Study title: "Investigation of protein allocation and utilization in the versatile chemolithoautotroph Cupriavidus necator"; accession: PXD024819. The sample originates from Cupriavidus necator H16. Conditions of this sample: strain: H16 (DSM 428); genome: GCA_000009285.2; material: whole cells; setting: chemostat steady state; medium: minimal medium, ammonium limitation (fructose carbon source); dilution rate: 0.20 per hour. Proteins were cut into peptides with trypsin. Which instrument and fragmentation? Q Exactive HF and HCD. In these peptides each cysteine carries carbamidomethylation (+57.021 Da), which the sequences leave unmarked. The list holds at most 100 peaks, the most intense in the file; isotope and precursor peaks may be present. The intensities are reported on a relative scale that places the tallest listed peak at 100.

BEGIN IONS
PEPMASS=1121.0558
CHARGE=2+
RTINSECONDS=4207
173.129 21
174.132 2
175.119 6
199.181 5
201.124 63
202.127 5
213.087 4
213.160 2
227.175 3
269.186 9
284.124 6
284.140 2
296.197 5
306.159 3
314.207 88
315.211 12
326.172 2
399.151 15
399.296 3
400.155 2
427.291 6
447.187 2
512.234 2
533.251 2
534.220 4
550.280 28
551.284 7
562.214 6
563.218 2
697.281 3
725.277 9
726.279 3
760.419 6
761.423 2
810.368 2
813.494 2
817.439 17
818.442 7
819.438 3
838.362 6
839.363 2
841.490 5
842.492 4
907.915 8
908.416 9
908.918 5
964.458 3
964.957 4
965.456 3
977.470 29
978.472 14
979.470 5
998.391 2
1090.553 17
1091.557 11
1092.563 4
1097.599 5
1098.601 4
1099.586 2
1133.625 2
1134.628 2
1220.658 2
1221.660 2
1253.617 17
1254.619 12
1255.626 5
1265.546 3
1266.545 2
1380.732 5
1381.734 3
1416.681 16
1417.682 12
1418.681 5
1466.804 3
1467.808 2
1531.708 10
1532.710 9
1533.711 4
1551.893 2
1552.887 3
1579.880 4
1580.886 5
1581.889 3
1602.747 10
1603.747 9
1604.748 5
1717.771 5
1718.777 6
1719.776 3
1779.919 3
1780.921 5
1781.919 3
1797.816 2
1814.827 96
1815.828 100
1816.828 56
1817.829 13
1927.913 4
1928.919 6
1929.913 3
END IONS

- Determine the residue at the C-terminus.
  R, that is, arginine.

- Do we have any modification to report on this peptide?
  No, nothing to report.

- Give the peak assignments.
  175.119 is y1+, 306.159 is y2+, 550.280 is y4+, 760.419 is y6+, 817.439 is y7+, 977.470 is y8+, 1090.553 is y9+, 1253.617 is y10+, 1416.681 is y11+, 1531.708 is y12+, 1602.747 is y13+, 1717.771 is y14+, 1814.827 is y15+, 907.915 is y15++, 1927.913 is y16+, 964.458 is y16++, 201.124 is b2+, 314.207 is b3+, 427.291 is b4+, 533.251 is y4-NH3+, 296.197 is b3-H2O+, 173.129 is a2+, 399.296 is a4+, 199.181 is internal-IL-CO, 213.087 is internal-PD, 227.175 is internal-IL, 284.124 is internal-PDA, 326.172 is internal-LPD, 399.151 is internal-PDAD, 562.214 is internal-PDADY, 725.277 is internal-PDADYY, 174.132 is a2+ iso1, 202.127 is b2+ iso1, 315.211 is b3+ iso1, 400.155 is internal-PDAD iso1, 551.284 is y4+ iso1, 563.218 is internal-PDADY iso1, 726.279 is internal-PDADYY iso1, 761.423 is y6+ iso1, 818.442 is y7+ iso1, 908.416 is y15++ iso1, 908.918 is y15++ iso2, 964.957 is y16++ iso1, 965.456 is y16++ iso2, 978.472 is y8+ iso1, 979.470 is y8+ iso2, 1091.557 is y9+ iso1, 1092.563 is y9+ iso2, 1254.619 is y10+ iso1, 1255.626 is y10+ iso2, 1417.682 is y11+ iso1, 1418.681 is y11+ iso2, 1532.710 is y12+ iso1, 1533.711 is y12+ iso2, 1603.747 is y13+ iso1, 1604.748 is y13+ iso2, 1718.777 is y14+ iso1, 1719.776 is y14+ iso2, 1815.828 is y15+ iso1, 1816.828 is y15+ iso2, 1817.829 is y15+ iso3, 1928.919 is y16+ iso1, 1929.913 is y16+ iso2

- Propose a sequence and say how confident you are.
  SILLPDADYYICGPIPFMR (99%)

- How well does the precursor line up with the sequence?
  The expected m/z is 1121.0578, making the error -1.8 ppm.

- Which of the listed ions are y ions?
  y1, y2, y4, y6, y7, y8, y9, y10, y11, y12, y13, y14, y15 and y16.

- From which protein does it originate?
  Flavohemoprotein (hmp, P39662), residues 357 to 375.

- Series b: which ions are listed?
  b2, b3 and b4.